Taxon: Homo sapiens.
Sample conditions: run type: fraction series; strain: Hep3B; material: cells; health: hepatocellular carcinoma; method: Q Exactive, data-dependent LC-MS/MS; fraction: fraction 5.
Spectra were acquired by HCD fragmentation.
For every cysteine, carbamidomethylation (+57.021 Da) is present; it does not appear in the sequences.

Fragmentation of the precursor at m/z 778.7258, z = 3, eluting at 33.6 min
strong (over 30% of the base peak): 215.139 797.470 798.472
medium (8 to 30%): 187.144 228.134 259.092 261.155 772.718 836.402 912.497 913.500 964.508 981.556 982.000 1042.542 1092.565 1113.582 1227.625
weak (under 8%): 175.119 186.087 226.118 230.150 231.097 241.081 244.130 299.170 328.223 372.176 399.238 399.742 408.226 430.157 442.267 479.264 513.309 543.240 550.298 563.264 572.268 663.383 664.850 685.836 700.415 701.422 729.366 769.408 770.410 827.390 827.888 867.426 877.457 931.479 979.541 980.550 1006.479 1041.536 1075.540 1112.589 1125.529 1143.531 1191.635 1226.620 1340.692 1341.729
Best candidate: EEITKFEEHVQSVDIAAFNK - secure
Molecular formula: C104H160N26O35; Calculated monoisotopic mass: 2333.1539 Da; Mass error: +0.7 ppm; Bond coverage: 14 of 19; Precursor neutral mass: 2333.156 Da; Order taken from the database: F6-E7, S12-D14, N19-K20
Matched peaks: {"a2": 231.10, "b2-H2O": 241.08, "y2-NH3": 244.13, "b2": 259.09, "y2": 261.16, "b3": 372.18, "y3": 408.23, "y4": 479.26, "y5": 550.30, "b9-H2O++": 563.26, "b9++": 572.27, "y6": 663.38, "y12++": 664.85, "b11++": 685.84, "y13++": 729.37, "p-H2O+++": 772.72, "b14-H2O++": 827.39, "b14-NH3++": 827.89, "b14++": 836.40, "y15++": 867.43, "y16++": 931.48, "y9": 964.51, "y17++": 982.00, "b8": 1006.48, "y10-NH3": 1075.54, "y10": 1092.57, "b9-H2O": 1125.53, "b9": 1143.53, "y11": 1191.64}